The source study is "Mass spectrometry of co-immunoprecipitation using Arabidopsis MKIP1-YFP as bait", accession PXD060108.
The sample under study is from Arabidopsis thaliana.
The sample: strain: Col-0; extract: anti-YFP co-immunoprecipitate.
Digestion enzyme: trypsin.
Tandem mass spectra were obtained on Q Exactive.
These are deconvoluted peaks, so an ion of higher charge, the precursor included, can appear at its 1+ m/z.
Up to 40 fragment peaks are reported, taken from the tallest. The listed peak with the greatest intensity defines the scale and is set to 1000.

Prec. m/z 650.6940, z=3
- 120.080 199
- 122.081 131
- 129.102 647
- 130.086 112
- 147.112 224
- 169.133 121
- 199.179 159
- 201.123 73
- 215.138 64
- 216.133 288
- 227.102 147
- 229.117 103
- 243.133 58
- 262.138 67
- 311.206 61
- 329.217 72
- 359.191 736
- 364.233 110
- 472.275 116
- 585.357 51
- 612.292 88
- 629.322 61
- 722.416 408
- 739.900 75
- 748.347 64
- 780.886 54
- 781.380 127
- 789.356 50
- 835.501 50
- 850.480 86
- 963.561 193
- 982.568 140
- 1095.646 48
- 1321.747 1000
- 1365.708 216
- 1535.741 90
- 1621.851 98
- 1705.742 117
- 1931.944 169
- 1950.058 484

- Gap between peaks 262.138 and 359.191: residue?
  Gap: 97.053 | Match: proline (P) | Residue mass: 97.053

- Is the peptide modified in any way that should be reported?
  Nope.

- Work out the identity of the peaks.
  y1 at 147.11; y2 at 262.14; y3 at 359.19; y4 at 472.28; y5 at 585.36; y6 at 722.42; y7 at 835.50; y8 at 982.57; y9 at 1095.65; y11 at 1321.75; y14 at 1621.85; b2 at 216.13; b3 at 329.22; b6 at 629.32; b12 at 1365.71; b13++ at 739.90; y1-H2O at 129.10; y1-NH3 at 130.09; b3-H2O at 311.21; b6-NH3 at 612.29; precursor at 1950.06; internal LD-CO at 201.12; internal EL-CO at 215.14; internal PE at 227.10; internal LD at 229.12; internal EL at 243.13; internal IHI at 364.23; immonium F at 120.08

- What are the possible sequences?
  {"SKLDGQPELFIHIIPDK": "very strong, 99%"}